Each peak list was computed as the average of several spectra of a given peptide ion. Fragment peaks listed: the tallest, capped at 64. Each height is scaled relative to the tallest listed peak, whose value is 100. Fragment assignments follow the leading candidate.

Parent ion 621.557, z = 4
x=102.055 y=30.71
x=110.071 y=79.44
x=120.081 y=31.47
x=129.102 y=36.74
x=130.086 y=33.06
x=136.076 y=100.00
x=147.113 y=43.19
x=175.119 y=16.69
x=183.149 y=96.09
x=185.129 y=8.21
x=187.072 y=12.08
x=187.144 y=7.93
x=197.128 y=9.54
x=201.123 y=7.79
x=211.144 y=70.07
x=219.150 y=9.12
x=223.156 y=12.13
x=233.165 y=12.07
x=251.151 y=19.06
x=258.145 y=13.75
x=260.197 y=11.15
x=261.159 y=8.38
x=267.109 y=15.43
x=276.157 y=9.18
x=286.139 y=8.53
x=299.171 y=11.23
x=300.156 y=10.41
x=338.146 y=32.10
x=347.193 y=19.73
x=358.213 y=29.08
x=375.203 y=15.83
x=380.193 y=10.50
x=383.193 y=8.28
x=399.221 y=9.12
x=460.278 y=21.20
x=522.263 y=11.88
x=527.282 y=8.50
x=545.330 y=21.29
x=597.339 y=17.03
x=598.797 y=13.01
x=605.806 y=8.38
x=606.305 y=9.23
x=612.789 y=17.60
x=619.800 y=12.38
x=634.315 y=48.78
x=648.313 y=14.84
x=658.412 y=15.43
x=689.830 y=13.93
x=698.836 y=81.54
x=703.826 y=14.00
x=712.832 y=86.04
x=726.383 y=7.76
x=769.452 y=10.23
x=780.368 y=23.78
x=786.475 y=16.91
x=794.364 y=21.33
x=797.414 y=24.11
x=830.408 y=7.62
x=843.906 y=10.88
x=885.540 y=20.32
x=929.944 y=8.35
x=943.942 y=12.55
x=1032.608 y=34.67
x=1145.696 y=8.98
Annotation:
m/z 147.113: y1 +K
m/z 276.157: y2 +E
m/z 347.193: y3 +A
m/z 460.278: y4 +L
m/z 597.339: y5 +H
m/z 299.171: y5++
m/z 726.383: y6 +E
m/z 797.414: y7 +A
m/z 187.072: b2 +AD
m/z 300.156: b3 +I
m/z 129.102: y1-H2O
m/z 130.086: y1-NH3
m/z 258.145: y2-H2O
m/z 383.193: b4-H2O
m/z 338.146: internal AEH
m/z 380.193: internal EHL
m/z 102.055: E immonium
m/z 110.071: H immonium
m/z 136.076: Y immonium
Suggested sequence: ADITLISGSTLGGAEYVAEHLAEK, carrying a potassium ion in place of a proton (+37.956 Da) at an undetermined site
P(correct): 90%
From protein: Protein MioC (mioC, P03817)
Location: 2-25
Species: Escherichia coli

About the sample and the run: The sample was sourced from Escherichia coli. Ion dissociation was performed by HCD.